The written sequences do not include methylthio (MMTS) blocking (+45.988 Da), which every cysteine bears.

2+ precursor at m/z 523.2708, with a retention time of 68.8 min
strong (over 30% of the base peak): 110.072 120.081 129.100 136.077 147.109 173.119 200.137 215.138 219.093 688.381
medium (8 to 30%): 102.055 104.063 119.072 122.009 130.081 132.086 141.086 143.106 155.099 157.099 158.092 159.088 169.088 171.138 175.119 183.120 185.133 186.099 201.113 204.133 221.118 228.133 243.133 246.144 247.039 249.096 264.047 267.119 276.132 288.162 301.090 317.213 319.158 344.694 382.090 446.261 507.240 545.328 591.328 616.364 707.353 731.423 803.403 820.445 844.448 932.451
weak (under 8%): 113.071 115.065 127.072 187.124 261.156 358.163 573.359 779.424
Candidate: IEDPATIMR, 0.99
PTMs: none
Chemical formula: C44H76N12O15S
Calculated mass: 1044.5274 Da
Intensity explained: 23%
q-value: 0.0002
Neutral mass: 1044.527 Da
Fragment assignments:
102.055  immonium E
158.092  y1-NH3
175.119  y1
215.138  a2
243.133  b2
344.694  y6++
358.163  b3
591.328  y5
688.381  y6
803.403  y7
932.451  y8

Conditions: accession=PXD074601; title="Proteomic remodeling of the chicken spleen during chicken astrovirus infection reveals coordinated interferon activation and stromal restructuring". Biological source: Gallus gallus. Conditions of this sample: strain: specific-pathogen-free White Leghorn; material: spleen; time: 4 days post-infection. Protease used: trypsin. The mass spectrometer was Q Exactive.